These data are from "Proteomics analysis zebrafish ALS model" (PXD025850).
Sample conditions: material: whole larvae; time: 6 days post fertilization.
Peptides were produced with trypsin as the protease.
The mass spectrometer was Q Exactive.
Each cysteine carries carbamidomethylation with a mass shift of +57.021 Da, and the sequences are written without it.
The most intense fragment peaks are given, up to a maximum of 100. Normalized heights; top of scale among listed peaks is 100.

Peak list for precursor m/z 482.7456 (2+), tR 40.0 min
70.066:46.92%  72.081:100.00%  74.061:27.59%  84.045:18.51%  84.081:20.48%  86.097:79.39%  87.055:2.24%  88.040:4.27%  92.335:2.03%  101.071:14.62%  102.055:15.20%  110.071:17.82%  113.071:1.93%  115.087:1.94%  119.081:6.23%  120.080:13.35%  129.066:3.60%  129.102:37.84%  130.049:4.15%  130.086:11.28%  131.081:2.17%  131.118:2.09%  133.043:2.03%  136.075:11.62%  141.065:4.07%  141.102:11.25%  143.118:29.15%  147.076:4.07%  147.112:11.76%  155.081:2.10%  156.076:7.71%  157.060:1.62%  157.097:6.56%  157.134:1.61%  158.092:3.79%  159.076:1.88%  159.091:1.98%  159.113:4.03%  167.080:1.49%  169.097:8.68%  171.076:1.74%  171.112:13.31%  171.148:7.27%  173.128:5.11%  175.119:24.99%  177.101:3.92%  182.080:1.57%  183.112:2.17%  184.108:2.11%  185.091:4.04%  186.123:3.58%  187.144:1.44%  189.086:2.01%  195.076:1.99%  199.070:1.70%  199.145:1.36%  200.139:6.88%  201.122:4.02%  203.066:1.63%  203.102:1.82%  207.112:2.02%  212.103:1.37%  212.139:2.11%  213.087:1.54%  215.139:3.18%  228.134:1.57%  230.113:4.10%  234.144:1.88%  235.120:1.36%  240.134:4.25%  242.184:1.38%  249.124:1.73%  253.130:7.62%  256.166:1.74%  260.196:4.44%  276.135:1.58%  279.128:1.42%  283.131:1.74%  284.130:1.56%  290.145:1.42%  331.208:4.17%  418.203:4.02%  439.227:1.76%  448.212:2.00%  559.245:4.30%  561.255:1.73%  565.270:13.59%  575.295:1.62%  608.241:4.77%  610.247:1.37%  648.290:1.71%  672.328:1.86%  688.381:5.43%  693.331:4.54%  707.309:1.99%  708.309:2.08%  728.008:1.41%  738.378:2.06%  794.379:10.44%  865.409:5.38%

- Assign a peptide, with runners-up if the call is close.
    VATQFQDR: firm, 99%

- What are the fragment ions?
  175.119 y1, 290.145 y2, 418.203 y3, 565.270 y4, 693.331 y5, 794.379 y6, 865.409 y7, 171.112 b2, 158.092 y1-NH3, 143.118 a2, 72.081 imm. V, 74.061 imm. T, 84.045 imm. Q-NH3, 88.040 imm. D, 101.071 imm. Q, 120.080 imm. F

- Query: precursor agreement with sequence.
  Theoretical m/z = 482.7460, thus error = -0.8 ppm.

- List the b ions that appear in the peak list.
  b2.

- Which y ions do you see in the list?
  y1, y2, y3, y4, y5, y6 and y7.

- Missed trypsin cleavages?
  No, none.